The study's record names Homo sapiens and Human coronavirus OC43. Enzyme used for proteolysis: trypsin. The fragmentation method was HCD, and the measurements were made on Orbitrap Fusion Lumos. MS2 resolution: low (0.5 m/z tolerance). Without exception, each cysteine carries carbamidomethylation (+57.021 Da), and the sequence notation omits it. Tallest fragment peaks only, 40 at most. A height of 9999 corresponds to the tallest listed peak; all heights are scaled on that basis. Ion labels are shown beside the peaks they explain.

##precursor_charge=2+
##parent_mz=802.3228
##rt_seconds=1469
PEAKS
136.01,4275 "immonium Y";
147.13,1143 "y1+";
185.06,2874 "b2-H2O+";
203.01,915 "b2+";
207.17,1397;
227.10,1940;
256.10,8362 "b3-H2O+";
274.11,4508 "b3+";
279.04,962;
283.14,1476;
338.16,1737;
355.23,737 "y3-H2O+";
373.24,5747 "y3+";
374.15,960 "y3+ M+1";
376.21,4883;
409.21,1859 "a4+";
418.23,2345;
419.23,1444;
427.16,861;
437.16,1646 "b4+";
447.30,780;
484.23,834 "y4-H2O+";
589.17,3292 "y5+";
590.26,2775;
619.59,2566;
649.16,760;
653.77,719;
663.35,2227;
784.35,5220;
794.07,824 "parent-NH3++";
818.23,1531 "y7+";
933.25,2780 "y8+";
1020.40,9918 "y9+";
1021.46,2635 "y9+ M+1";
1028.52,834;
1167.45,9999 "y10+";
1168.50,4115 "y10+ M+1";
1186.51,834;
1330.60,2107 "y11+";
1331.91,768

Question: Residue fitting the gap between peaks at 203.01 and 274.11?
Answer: The gap comes to 71.10. The residue that fits is alanine (A), residue mass 71.04.

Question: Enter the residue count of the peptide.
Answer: Residue count: 14.

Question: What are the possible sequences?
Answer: DSAYFSDNDSEPEK (prob. 0.99)

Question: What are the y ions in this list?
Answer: y1, y3, y5, y7, y8, y9, y10 and y11.

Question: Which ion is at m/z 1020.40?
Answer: At m/z 1020.40: y9+, corresponding to the last 9 residues (SDNDSEPEK), charge 1+.

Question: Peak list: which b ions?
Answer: b2, b3 and b4.

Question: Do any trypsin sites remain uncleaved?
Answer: Count: 0.